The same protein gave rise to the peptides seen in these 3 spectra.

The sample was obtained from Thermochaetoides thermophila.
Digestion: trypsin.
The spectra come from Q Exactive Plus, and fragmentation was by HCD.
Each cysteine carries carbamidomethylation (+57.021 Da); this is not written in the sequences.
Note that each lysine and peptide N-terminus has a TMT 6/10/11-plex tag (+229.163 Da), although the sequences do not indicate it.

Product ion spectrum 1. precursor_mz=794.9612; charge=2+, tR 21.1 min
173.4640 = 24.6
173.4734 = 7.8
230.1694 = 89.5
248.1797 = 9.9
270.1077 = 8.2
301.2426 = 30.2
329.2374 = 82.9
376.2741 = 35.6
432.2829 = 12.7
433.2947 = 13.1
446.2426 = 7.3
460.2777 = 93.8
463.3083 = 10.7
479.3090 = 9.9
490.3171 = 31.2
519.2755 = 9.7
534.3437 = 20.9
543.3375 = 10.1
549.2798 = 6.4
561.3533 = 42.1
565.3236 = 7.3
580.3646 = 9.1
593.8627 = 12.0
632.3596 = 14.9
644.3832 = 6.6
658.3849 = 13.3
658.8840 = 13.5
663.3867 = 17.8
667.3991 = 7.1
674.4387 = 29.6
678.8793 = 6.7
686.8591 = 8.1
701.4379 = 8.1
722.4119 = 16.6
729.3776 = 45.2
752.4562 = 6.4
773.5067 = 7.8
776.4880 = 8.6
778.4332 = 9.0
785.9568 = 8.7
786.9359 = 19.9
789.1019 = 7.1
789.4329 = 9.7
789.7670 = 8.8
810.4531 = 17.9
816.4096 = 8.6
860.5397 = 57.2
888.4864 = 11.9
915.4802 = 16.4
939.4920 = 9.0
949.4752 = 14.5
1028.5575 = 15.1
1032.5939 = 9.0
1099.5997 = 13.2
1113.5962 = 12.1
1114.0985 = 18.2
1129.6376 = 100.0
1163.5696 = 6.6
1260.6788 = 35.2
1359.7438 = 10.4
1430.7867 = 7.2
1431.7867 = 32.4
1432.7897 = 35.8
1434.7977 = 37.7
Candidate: VMPGDSVIAGGK
Confidence in the match: near certain, 99%
Marked peaks: 230.1694 (intact tag) | 270.1077 (int(PGD)) | 301.2426 (a1+) | 329.2374 (b1+) | 376.2741 (y1+) | 432.2829 (a2+) | 433.2947 (y2+) | 460.2777 (b2+) | 490.3171 (y3+) | 561.3533 (y4+) | 565.3236 (y10++) | 674.4387 (y5+) | 729.3776 (b5+) | 773.5067 (y6+) | 785.9568 (prec-H2O++) | 816.4096 (b6+) | 860.5397 (y7+) | 915.4802 (b7+) | 1028.5575 (b8+) | 1032.5939 (y9+) | 1099.5997 (b9+) | 1129.6376 (y10+) | 1260.6788 (y11+)

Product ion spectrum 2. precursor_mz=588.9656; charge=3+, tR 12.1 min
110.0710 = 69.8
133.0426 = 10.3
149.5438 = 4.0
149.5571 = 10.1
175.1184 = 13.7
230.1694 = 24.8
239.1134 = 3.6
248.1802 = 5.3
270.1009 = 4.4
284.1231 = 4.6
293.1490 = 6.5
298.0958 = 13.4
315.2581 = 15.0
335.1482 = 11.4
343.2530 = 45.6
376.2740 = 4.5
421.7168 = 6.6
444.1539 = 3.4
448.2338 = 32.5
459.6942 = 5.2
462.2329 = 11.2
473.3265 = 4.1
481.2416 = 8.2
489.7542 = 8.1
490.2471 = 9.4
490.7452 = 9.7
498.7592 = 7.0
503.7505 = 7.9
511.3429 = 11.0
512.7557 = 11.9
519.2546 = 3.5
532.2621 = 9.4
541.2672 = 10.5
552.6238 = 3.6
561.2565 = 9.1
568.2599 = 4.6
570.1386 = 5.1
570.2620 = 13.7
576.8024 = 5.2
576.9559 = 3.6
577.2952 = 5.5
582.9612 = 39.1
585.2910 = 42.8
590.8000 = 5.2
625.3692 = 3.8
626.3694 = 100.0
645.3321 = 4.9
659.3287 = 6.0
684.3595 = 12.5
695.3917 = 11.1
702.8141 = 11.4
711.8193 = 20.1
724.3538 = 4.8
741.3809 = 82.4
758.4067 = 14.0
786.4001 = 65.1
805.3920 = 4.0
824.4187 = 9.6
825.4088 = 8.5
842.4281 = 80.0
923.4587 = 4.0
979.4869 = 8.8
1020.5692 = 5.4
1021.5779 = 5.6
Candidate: LPADCHTGVHLCR
Confidence in the match: near certain, 99%
Marked peaks: 110.0710 (imm H) | 133.0426 (imm C(cam)) | 175.1184 (y1+) | 230.1694 (intact tag) | 239.1134 (int(HT)) | 270.1009 (int(CH-CO)) | 284.1231 (int(PAD)) | 293.1490 (y4++) | 298.0958 (int(CH)) | 315.2581 (a1+) | 335.1482 (y2+) | 343.2530 (b1+) | 421.7168 (y7++) | 444.1539 (int(PADC)) | 448.2338 (y3+) | 462.2329 (b6++) | 481.2416 (y8-H2O++) | 490.2471 (y8++) | 490.7452 (y8++ isotope) | 503.7505 (b7-H2O++) | 511.3429 (b3+) | 512.7557 (b7++) | 532.2621 (b8-H2O++) | 541.2672 (b8++) | 561.2565 (y9-H2O++) | 568.2599 (y4-NH3+) | 570.2620 (y9++) | 582.9612 (prec-H2O+++) | 585.2910 (y4+) | 590.8000 (b9++) | 626.3694 (b4+) | 659.3287 (b10++) | 684.3595 (y5+) | 702.8141 (y12-H2O++) | 711.8193 (y12++) | 724.3538 (y6-NH3+) | 741.3809 (y6+) | 758.4067 (a5+) | 786.4001 (b5+) | 824.4187 (y7-H2O+) | 825.4088 (y7-NH3+) | 842.4281 (y7+) | 923.4587 (b6+) | 979.4869 (y8+)

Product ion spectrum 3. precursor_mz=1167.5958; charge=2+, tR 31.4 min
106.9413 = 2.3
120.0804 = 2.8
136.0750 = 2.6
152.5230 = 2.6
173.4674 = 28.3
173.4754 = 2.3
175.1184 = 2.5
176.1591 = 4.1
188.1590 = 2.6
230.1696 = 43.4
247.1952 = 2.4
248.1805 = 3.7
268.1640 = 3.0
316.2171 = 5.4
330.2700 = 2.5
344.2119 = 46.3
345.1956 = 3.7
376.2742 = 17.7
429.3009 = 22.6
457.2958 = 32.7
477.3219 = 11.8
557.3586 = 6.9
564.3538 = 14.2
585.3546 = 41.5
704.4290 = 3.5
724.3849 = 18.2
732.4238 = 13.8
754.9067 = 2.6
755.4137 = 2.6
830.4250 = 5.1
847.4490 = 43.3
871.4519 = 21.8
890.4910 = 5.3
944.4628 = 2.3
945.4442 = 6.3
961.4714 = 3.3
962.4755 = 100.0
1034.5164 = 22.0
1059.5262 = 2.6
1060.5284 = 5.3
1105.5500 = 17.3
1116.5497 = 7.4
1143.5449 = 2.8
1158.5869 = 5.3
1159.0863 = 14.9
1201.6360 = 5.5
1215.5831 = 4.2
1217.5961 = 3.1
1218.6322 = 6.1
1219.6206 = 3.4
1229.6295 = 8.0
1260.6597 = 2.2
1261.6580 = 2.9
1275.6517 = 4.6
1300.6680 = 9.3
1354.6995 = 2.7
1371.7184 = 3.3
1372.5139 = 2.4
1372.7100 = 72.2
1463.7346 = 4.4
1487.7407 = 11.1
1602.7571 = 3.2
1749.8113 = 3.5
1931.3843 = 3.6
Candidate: NIQFDDPGLAYFCSTK
Confidence in the match: near certain, 99%
Marked peaks: 120.0804 (imm F) | 136.0750 (imm Y) | 230.1696 (intact tag) | 268.1640 (int(PGL)) | 316.2171 (a1+) | 344.2119 (b1+) | 376.2742 (y1+) | 429.3009 (a2+) | 457.2958 (b2+) | 477.3219 (y2+) | 557.3586 (a3+) | 564.3538 (y3+) | 585.3546 (b3+) | 704.4290 (a4+) | 724.3849 (y4+) | 732.4238 (b4+) | 830.4250 (b5-NH3+) | 847.4490 (b5+) | 871.4519 (y5+) | 944.4628 (b6-H2O+) | 945.4442 (b6-NH3+) | 962.4755 (b6+) | 1034.5164 (y6+) | 1059.5262 (b7+) | 1105.5500 (y7+) | 1116.5497 (b8+) | 1158.5869 (prec-H2O++) | 1159.0863 (prec-NH3++) | 1201.6360 (a9+) | 1218.6322 (y8+) | 1229.6295 (b9+) | 1275.6517 (y9+) | 1300.6680 (b10+) | 1354.6995 (y10-H2O+) | 1372.7100 (y10+) | 1463.7346 (b11+) | 1487.7407 (y11+) | 1602.7571 (y12+)

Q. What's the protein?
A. 5-methyltetrahydropteroyltriglutamate-homocysteine S-methyltransferase-like protein (CTHT_0007760, G0RYS8, Chaetomium thermophilum).

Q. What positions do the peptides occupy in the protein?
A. VMPGDSVIAGGK (109-120), NIQFDDPGLAYFCSTK (202-217), LPADCHTGVHLCR (250-262).

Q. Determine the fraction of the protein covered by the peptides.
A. The sequence coverage is 41 of 401 residues, equal to 10%.